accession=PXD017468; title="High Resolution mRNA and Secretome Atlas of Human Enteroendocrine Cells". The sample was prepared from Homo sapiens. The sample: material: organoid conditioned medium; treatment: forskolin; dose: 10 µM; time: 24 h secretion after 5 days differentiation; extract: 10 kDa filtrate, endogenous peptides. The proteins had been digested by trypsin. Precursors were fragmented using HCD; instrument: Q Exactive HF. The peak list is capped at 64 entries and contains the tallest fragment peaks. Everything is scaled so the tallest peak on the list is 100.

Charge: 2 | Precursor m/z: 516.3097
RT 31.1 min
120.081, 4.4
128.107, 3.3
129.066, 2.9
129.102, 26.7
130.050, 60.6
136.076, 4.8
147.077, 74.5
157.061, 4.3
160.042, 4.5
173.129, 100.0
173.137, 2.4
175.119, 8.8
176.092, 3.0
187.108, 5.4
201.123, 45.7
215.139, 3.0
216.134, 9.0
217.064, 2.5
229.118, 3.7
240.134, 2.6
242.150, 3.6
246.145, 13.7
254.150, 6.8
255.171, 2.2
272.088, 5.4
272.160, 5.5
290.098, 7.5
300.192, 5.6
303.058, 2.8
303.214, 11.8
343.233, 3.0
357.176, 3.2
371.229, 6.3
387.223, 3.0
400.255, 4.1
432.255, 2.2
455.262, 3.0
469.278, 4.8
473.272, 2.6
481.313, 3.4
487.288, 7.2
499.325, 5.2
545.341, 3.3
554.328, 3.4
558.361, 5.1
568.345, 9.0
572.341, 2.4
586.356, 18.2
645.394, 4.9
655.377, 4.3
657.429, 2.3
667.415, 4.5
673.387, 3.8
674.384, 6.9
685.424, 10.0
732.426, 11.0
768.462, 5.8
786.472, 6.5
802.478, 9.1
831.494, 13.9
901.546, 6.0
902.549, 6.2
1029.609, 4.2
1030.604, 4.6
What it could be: {"SLVSKGTLVQ": 0.99}
Modifications: none
Elemental formula: C45H82N12O15
Monoisotopic mass: 1030.6023 Da
Precursor mass error: +2.5 ppm
Precursor neutral mass: 1030.605 Da
Stretches of unproven order: S1-L2, K5-G6
Peak labels:
mz,ion
147.077,y1
246.145,y2
645.394,y6
732.426,y7
831.494,y8
201.123,b2
300.192,b3
387.223,b4
572.341,b6
673.387,b7
786.472,b8
129.066,y1-H2O
130.050,y1-NH3
229.118,y2-NH3
554.328,b6-H2O
655.377,b7-H2O
768.462,b8-H2O
173.129,a2
187.108,internal VS
215.139,internal TL
216.134,internal SK
254.150,internal GTL-H2O
272.160,internal GTL
371.229,internal GTLV
400.255,internal KGTL